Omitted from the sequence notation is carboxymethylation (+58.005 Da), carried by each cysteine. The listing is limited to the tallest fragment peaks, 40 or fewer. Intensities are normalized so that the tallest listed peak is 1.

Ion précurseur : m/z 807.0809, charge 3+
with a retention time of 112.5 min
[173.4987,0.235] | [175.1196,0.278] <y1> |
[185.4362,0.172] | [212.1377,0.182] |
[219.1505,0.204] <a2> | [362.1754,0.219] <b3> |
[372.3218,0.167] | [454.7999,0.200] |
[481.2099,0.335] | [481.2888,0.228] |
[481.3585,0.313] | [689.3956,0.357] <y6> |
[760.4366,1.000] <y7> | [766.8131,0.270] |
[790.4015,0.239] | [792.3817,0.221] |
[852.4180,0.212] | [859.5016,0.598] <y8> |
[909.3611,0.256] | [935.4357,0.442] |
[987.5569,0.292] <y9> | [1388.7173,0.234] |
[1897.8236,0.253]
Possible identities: {"VFDWIEANLSEQQVASNTLVR": "90%"}
PTMs: none
Chemical formula: C107H167N29O35
Calculated mass: 2418.2179 Da
Precursor mass error: +1.2 ppm

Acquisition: The biological source of the sample is Sus scrofa. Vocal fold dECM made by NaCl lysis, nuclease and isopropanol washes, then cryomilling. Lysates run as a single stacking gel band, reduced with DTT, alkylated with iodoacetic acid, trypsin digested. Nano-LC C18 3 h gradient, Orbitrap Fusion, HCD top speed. Experimental condition: material: vocal fold; treatment: decellularized. Proteolysis: trypsin. Recorded on Orbitrap Fusion.